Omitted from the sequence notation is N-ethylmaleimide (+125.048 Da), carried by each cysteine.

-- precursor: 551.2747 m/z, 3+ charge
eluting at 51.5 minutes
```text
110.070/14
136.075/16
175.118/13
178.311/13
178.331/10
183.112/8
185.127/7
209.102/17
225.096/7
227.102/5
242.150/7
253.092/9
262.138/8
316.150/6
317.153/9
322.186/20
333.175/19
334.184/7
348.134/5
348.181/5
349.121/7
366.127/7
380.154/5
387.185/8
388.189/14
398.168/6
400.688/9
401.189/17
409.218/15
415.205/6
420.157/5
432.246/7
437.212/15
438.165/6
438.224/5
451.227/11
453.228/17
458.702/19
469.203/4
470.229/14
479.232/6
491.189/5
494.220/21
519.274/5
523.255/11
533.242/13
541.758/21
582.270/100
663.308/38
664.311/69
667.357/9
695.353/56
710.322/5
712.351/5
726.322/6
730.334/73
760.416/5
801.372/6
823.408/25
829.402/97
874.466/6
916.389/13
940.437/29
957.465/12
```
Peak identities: 262.138 is y2 +DK | 333.175 is y3 +A | 432.246 is y4 +V | 519.274 is y5 +S | 730.334 is y8 +N[-17.0265]GG | 829.402 is y9 +V | 415.205 is y9²⁺ | 957.465 is y10 +Q | 479.232 is y10²⁺ | 209.102 is b2 +AH | 322.186 is b3 +L | 453.228 is b4 +M | 582.270 is b5 +E | 695.353 is b6 +I | 348.181 is b6²⁺ | 823.408 is b7 +Q | 316.150 is y3-NH3 | 940.437 is y10-NH3 | 470.229 is y10-H2O²⁺ | 667.357 is a6 | 242.150 is int. IQ | 110.070 is immonium H
Top hit: AHLMEIQVN[-17.0265]GGSVADK
How sure: more likely than not
Observed mass: 1650.802 Da

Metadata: Species listed for the study: Yarrowia lipolytica and Rhodotorula toruloides. Experimental condition: strain: IFO0880; material: cells; method: label-free data-dependent acquisition, Orbitrap Fusion Lumos. Proteins were subjected to digestion with trypsin. Fragmentation | HCD.